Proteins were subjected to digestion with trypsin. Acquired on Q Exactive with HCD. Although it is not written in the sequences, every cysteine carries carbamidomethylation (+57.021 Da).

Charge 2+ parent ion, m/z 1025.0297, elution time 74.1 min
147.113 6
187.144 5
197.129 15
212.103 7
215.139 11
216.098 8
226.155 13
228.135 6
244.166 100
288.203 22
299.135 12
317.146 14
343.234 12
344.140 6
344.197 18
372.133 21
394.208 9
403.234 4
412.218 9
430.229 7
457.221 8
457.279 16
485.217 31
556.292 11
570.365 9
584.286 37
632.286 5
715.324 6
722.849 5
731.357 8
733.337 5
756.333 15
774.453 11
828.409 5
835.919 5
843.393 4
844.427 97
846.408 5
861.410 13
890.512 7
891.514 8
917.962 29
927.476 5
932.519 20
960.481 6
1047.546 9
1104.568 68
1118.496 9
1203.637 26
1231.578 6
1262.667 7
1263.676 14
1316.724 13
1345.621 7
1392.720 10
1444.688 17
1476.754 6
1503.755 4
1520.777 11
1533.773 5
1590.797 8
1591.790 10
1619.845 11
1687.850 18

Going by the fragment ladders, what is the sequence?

Converting the precursor at m/z 1025.0297 (2+) to neutral mass gives 2048.045 Da.

y series, read from the C-terminus, beginning at water plus a proton (19.018):
y1 147.113: +128.095 = K
y2 244.166: +97.053 = P
y3 343.234: +99.068 = V
y4 457.279: +114.045 = N
y5 570.365: +113.086 = L/I
y7 774.453: +204.088 = possibly F + G (order not shown)
y9 932.519: +158.066 = possibly A + S, or G + T (order not shown)
y10 1047.546: +115.027 = D
y11 1104.568: +57.022 = G
y12 1203.637: +99.069 = V
y13 1316.724: +113.087 = L/I
y14 1476.754: +160.030 = C(+57.02)
y15 1533.773: +57.019 = G
y16 1590.797: +57.024 = G
y17 1687.850: +97.053 = P
Beyond the last y ion, up to the whole peptide (MH+): 361.20 = an unresolved gap

b ions in order from the N-terminus, measured from a proton (1.007):
b2 215.139: +214.132 = possibly L/I + T (order not shown)
b(n) 733.337: +518.198 = an unresolved gap

b 215.139 plus y 1687.850 differs from the neutral mass plus two protons by 147.07 = F

From these steps alone: [214.132]FPGGCLVGD[158.066][204.088]LNVPK. Mass does not tell L from I, so L stands for either.

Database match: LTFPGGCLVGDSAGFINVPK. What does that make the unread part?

214.132 = LT (calculated 214.132)
158.066 = SA (calculated 158.069)
204.088 = GF (calculated 204.090)
Total: 2048.040 Da calculated, 2048.045 Da from the precursor.

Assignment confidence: 99%
Fragment matches: 244.17 [y2], 844.43 [y17^2], 1104.57 [y11], 584.29 [internal-PGGCLV], 485.22 [internal-PGGCL], 917.96 [y18^2], 1203.64 [y12], 372.13 [internal-PGGC], 932.52 [y9], 1687.85 [y17], 344.20 [b3-H2O], 457.28 [y4], 197.13 [b2-H2O], 226.16 [y2-H2O], 1316.72 [y13], 343.23 [y3], 215.14 [b2], 774.45 [y7], 1591.79 [y16 13C], 570.37 [y5], 1047.55 [y10], 216.10 [internal-SAG], 1590.80 [y16], 212.10 [internal-PGG], 147.11 [y1], 715.32 [b7-H2O], 1476.75 [y14], 228.14 [internal-IN], 927.48 [b9-H2O], 1533.77 [y15], 828.41 [b8-H2O], 187.14 [a2], 835.92 [y17-NH3^2], 733.34 [b7]